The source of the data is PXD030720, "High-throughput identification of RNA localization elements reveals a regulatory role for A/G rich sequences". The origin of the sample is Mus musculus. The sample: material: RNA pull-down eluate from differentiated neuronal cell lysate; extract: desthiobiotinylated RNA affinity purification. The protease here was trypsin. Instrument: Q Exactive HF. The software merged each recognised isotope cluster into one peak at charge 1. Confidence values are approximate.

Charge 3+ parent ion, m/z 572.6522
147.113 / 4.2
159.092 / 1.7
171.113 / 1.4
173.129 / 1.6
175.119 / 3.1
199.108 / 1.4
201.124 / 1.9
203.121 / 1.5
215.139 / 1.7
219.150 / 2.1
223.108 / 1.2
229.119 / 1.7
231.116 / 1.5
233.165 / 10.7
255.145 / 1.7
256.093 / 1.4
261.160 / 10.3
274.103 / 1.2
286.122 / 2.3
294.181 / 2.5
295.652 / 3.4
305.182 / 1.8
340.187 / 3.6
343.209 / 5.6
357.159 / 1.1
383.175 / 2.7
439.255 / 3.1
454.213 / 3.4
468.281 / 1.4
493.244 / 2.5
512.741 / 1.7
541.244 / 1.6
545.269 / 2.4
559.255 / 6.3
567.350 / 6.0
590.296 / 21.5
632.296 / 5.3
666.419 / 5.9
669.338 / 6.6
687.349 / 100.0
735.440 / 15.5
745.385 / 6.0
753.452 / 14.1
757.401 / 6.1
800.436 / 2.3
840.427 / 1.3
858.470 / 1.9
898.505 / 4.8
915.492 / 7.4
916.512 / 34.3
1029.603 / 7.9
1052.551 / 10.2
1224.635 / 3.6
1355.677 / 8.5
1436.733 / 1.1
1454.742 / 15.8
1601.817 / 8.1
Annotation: y1 147.11, y3 305.18, y5 493.24, y6 590.30, y6²⁺ 295.65, y7 687.35, y8 800.44, b4 468.28, b5 567.35, b6 666.42, b7 753.45, b8 916.51, b9 1029.60, y7-H2O 669.34, b7-H2O 735.44, b8-H2O 898.51, parent²⁺ 858.47, internal-PGM 286.12, internal-PEL 340.19, internal-PGMA 357.16, internal-PPGM 383.18, internal-PELV 439.26, internal-PPGMA 454.21, internal-PPGMAS 541.24
Proposed sequence: KPELVVSYLPPGMASK
Reliability: firm, 99%
Modified residues: none
Theoretical neutral mass: 1714.9328 Da
Error: +1.2 ppm
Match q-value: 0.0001
Stretches of unproven order: K1-L4, G12-M13, A14-S15